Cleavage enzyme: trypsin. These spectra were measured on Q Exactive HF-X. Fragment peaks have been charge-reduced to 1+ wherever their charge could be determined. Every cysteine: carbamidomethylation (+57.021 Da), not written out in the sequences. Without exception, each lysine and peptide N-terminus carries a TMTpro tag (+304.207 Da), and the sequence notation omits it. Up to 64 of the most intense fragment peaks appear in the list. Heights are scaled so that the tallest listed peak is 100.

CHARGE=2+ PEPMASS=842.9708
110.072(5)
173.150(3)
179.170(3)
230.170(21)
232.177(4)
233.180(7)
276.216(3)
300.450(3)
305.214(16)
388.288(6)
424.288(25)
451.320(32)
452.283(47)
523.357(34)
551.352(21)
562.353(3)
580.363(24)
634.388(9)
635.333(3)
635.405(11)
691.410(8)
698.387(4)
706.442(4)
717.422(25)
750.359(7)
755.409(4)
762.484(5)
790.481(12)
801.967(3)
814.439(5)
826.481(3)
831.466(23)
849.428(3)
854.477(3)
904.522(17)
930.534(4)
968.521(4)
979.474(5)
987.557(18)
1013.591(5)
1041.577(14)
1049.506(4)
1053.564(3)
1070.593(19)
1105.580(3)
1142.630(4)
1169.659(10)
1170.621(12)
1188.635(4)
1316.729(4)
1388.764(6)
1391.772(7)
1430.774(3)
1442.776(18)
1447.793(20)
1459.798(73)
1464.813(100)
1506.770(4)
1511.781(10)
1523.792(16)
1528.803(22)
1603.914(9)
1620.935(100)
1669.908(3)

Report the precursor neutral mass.
It is 1683.927 Da, since (m/z − 1.00728) × 2 gives that value.

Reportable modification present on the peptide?
Affirmative: oxidation on M3.

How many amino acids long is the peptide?
It has 9 residues.

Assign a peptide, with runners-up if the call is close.
FVM[Oxidation]GVNHEK, probability 99%

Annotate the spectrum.
Imm-H (110.072), tag ion (305.214), a1 (424.288), y1 (451.320), b1 (452.283), a2 (523.357), b2 (551.352), y2-H2O (562.353), y2 (580.363), b3-CH4SO (634.388), b4-CH4SO (691.410), b3 (698.387), y3 (717.422), b4 (755.409), b5-CH4SO (790.481), y4-NH3 (814.439), a5 (826.481), y4 (831.466), b5 (854.477), b6-CH4SO (904.522), y5 (930.534), b6 (968.521), y6 (987.557), b7-CH4SO (1041.577), y7-CH4SO (1070.593), b7 (1105.580), y8-CH4SO (1169.659), b8-CH4SO (1170.621)

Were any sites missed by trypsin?
The peptide contains none.

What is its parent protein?
Glyceraldehyde-3-phosphate dehydrogenase (GAPDH, P04406), residues 131 to 139.

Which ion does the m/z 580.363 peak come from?
m/z 580.363 is assigned as y2, that is, the last 2 residues (EK), charge 1+.